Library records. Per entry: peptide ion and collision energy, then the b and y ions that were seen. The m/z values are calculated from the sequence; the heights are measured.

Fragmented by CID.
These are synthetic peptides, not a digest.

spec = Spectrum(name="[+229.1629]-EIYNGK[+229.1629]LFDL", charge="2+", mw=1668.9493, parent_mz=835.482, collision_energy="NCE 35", mz_values=np.array([359.213,472.297,582.345,635.360,638.887,712.421,749.403,769.935,806.425,921.561,1035.604,1198.667,1311.751]), intensity_values=np.array([7,5,12,4,9,10,4,100,1,4,4,7,5]), assignment=["b(1)","b(2)","b(6)(2+)","b(3)","b(7)(2+)","b(8)(2+)","b(4)","b(9)(2+)","b(5)","y(6)","y(7)","y(8)","y(9)"])

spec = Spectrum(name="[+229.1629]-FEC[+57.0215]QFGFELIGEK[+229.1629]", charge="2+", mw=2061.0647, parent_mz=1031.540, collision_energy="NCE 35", mz_values=np.array([376.276,377.239,459.279,505.318,506.281,561.324,562.340,666.312,675.424,778.903,788.508,794.370,917.551,941.439,998.460,1064.619,1121.640,1145.529,1268.709,1274.571,1387.655,1396.767,1500.740,1556.798,1557.761,1685.841,1686.803]), intensity_values=np.array([38,21,1,13,38,6,100,22,44,1,58,55,36,52,51,18,73,35,49,79,67,12,66,29,28,17,37]), assignment=["y(1)","b(1)","y(6)(2+)","y(2)","b(2)","y(8)(2+)","y(3)","b(3)","y(4)","y(11)(2+)","y(5)","b(4)","y(6)","b(5)","b(6)","y(7)","y(8)","b(7)","y(9)","b(8)","b(9)","y(10)","b(10)","y(11)","b(11)","y(12)","b(12)"])

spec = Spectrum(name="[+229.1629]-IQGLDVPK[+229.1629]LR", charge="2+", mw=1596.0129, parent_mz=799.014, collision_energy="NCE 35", mz_values=np.array([343.254,421.295,471.313,528.334,627.890,641.418,655.416,711.958,742.514,756.445,841.582,855.514,956.609,1069.693,1126.715,1254.773,1309.824,1422.908]), intensity_values=np.array([13,6,8,5,5,11,5,10,17,100,89,10,8,3,13,13,2,10]), assignment=["b(1)","y(5)(2+)","b(2)","b(3)","y(9)(2+)","b(4)","b(8)(2+)","b(9)(2+)","y(4)","b(5)","y(5)","b(6)","y(6)","y(7)","y(8)","y(9)","b(8)","b(9)"])

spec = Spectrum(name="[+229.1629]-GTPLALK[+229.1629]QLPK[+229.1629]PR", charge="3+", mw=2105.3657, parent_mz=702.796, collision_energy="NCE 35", mz_values=np.array([272.172,287.192,363.745,388.239,420.287,484.316,570.381,598.376,629.430,634.411,662.945,669.413,690.953,719.487,726.482,739.479,755.006,782.497,811.548,839.566,860.074,910.598,918.108,966.634,967.625,1139.755,1324.883,1380.898,1437.967]), intensity_values=np.array([9,7,9,21,2,5,35,16,9,51,23,44,53,16,56,9,16,14,14,28,100,26,23,44,40,2,2,5,2]), assignment=["y(2)","b(1)","y(4)(2+)","b(2)","y(5)(2+)","y(6)(2+)","b(7)(2+)","b(4)","y(3)","b(8)(2+)","y(7)(2+)","b(5)","b(9)(2+)","y(8)(2+)","y(4)","b(10)(2+)","y(9)(2+)","b(6)","y(10)(2+)","y(5)","y(11)(2+)","y(12)(2+)","b(11)(2+)","b(12)(2+)","y(6)","b(7)","y(7)","b(9)","y(8)"])

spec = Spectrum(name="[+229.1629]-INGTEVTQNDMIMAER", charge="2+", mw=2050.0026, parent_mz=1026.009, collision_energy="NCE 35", mz_values=np.array([343.254,375.199,457.297,506.239,514.319,554.250,615.366,619.323,654.308,744.409,750.364,797.864,843.477,854.885,865.391,944.525,979.434,1072.584,1107.492,1186.627,1208.540,1301.653,1307.608,1432.694,1436.651,1537.698,1545.778,1594.720,1676.818,1708.763,1747.856,1876.898]), intensity_values=np.array([12,3,14,13,8,1,12,8,1,48,100,2,48,1,11,17,17,10,13,10,42,60,31,11,11,6,14,13,7,28,4,11]), assignment=["b(1)","y(3)","b(2)","y(4)","b(3)","y(9)(2+)","b(4)","y(5)","y(11)(2+)","b(5)","y(6)","y(14)(2+)","b(6)","y(15)(2+)","y(7)","b(7)","y(8)","b(8)","y(9)","b(9)","y(10)","b(10)","y(11)","b(11)","y(12)","y(13)","b(12)","y(14)","b(13)","y(15)","b(14)","b(15)"])

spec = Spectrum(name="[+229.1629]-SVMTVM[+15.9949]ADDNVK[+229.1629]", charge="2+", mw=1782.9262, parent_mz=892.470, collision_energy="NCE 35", mz_values=np.array([317.202,376.276,416.271,475.344,519.260,547.311,589.387,648.359,684.839,704.414,747.427,819.441,894.463,965.500,1037.513,1080.527,1136.582,1195.554,1237.630,1309.597,1368.670,1408.665,1467.739]), intensity_values=np.array([12,40,23,10,5,29,100,32,2,67,52,20,2,10,26,32,11,41,17,7,16,16,5]), assignment=["b(1)","y(1)","b(2)","y(2)","y(7)(2+)","b(3)","y(3)","b(4)","y(10)(2+)","y(4)","b(5)","y(5)","b(6)","b(7)","y(7)","b(8)","y(8)","b(9)","y(9)","b(10)","y(10)","b(11)","y(11)"])

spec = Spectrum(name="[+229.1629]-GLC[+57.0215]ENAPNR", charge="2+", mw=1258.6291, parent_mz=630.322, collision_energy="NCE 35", mz_values=np.array([229.130,286.151,287.192,289.162,350.672,386.215,400.276,430.688,457.252,487.230,560.306,571.295,689.349,700.337,803.392,860.368,874.429,971.482,973.452,1085.525]), intensity_values=np.array([5,1,13,1,3,15,17,2,14,2,21,57,48,11,52,24,100,3,14,23]), assignment=["y(4)(2+)","y(5)(2+)","b(1)","y(2)","y(6)(2+)","y(3)","b(2)","y(7)(2+)","y(4)","y(8)(2+)","b(3)","y(5)","b(4)","y(6)","b(5)","y(7)","b(6)","b(7)","y(8)","b(8)"])